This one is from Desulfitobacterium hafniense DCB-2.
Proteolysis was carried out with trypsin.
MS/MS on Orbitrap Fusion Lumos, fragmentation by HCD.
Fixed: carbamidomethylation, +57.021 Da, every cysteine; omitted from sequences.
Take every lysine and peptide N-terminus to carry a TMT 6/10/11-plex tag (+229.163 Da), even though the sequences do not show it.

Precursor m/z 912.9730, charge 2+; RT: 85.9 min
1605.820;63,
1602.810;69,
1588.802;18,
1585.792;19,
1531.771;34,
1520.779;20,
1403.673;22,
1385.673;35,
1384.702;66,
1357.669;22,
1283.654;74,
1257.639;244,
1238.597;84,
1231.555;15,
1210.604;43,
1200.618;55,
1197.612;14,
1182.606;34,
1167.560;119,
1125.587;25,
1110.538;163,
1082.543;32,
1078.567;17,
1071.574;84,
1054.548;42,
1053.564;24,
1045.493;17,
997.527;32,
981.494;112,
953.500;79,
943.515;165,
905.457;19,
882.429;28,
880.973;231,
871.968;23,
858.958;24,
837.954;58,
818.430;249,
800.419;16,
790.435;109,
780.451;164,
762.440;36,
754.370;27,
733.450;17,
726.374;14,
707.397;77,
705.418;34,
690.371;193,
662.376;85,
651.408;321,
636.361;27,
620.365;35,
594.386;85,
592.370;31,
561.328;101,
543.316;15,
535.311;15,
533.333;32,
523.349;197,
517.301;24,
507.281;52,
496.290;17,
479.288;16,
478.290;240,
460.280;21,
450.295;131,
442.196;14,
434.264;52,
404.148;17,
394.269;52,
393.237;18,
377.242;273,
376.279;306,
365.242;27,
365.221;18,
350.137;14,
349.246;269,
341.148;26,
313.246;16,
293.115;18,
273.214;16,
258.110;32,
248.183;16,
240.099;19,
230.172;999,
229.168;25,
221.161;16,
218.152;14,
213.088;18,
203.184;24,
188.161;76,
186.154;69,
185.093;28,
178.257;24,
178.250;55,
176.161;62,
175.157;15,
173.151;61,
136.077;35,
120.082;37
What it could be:
1. FTM(+15.99)EQYEGAFK, 0.99
Modified residues: oxidation on M3; Error: +7.9 ppm; Backbone bonds with an ion: 10 of 10; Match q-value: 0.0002; Protein: Basic membrane lipoprotein (Dhaf_2259, B8FSS9); Protein positions: 343-353; Taxon: Desulfitobacterium hafniense; Measured neutral mass: 1823.931 Da; Order not fixed by the main ion series: none
Fragment matches:
120.082 imm. F
136.077 imm. Y
230.172 intact tag
240.099 EGA-18 internal
258.110 EGA internal
349.246 a1
350.137 YEG internal
376.279 y1
377.242 b1
450.295 a2
460.280 b2-18
478.290 b2
523.349 y2
561.328 b3-64
594.386 y3
651.408 y4
690.371 b4-64
726.374 a4
754.370 b4
762.440 y5-18
780.451 y5
818.430 b5-64
880.973 prec-64^2+
882.429 b5
943.515 y6
981.494 b6-64
1045.493 b6
1053.564 y7-18
1054.548 y7-17
1071.574 y7
1110.538 b7-64
1167.560 b8-64
1182.606 y8-18
1200.618 y8
1231.555 b8
1238.597 b9-64
1283.654 y9-64
1384.702 y10-64
1385.673 b10-64